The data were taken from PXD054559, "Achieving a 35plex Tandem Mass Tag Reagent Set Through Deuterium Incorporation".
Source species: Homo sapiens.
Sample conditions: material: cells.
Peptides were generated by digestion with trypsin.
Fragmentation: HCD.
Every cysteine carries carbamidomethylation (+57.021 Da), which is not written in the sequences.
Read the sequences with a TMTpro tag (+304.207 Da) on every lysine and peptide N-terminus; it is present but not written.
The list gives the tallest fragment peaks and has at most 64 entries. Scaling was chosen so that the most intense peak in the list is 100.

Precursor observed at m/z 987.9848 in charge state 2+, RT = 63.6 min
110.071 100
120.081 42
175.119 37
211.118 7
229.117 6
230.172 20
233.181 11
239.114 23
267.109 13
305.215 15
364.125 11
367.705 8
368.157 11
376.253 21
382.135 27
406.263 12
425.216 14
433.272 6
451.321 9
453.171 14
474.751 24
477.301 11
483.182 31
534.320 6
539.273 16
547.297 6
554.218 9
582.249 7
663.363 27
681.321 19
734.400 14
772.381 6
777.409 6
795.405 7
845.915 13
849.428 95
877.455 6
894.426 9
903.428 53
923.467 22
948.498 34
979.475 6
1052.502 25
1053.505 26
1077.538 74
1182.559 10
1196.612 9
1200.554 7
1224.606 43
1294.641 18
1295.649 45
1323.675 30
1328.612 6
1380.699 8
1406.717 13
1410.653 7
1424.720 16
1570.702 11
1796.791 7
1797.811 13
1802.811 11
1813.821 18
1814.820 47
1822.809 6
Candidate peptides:
1. TCDLEEFQTCLVR - fairly high, 90%
Matched intensity: 19% | From protein: Zinc phosphodiesterase ELAC protein 2 (ELAC2, Q9BQ52) | Protein's organism: Homo sapiens
Fragment annotation:
F immonium: 120.081
y1: 175.119
tag ion: 305.215
b1: 406.263
y4: 547.297
b3: 681.321
y7: 923.467
precursor-17^2+: 979.475
b6: 1052.502
b6 isotope: 1053.505
y10: 1294.641
b9-18: 1410.653
b10-18: 1570.702